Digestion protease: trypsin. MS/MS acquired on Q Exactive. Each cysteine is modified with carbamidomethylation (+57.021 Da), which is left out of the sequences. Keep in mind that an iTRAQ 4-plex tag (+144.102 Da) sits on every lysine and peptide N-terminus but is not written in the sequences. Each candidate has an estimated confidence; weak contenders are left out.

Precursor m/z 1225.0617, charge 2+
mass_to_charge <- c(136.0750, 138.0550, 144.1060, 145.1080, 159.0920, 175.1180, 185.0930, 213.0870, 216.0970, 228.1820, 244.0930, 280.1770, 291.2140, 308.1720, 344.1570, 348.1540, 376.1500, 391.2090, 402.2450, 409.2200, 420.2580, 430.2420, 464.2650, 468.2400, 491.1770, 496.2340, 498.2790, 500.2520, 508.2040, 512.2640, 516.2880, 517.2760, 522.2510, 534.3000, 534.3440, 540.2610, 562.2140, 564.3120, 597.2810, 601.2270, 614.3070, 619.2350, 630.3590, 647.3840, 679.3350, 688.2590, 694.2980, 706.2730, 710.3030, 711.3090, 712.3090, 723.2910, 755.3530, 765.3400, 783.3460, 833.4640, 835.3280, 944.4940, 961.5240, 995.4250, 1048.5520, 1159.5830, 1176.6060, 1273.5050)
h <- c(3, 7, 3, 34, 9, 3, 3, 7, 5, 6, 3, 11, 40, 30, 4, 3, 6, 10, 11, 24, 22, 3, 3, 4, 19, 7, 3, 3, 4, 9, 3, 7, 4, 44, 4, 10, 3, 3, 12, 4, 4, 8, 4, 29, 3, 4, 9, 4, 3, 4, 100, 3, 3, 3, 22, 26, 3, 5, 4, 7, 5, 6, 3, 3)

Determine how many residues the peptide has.
It has 18 residues.

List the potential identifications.
1) YTMGDAPDYDQSQWLNEK | very high

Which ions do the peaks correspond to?
291.2140 y1 | 420.2580 y2 | 534.3000 y3 | 647.3840 y4 | 833.4640 y5 | 961.5240 y6 | 1048.5520 y7 | 1176.6060 y8 | 308.1720 b1 | 409.2200 b2 | 540.2610 b3 | 597.2810 b4 | 712.3090 b5 | 783.3460 b6 | 995.4250 b8 | 1273.5050 b10 | 402.2450 y2-H2O | 516.2880 y3-H2O | 517.2760 y3-NH3 | 630.3590 y4-NH3 | 944.4940 y6-NH3 | 1159.5830 y8-NH3 | 391.2090 b2-H2O | 522.2510 b3-H2O | 694.2980 b5-H2O | 765.3400 b6-H2O | 280.1770 a1 | 512.2640 a3 | 755.3530 a6 | 185.0930 PD-CO internal | 213.0870 PD internal | 216.0970 QS internal | 244.0930 DQ internal | 344.1570 QSQ internal | 376.1500 PDY internal | 491.1770 PDYD internal | 619.2350 PDYDQ internal | 136.0750 Imm-Y | 159.0920 Imm-W | 145.1080 tag ion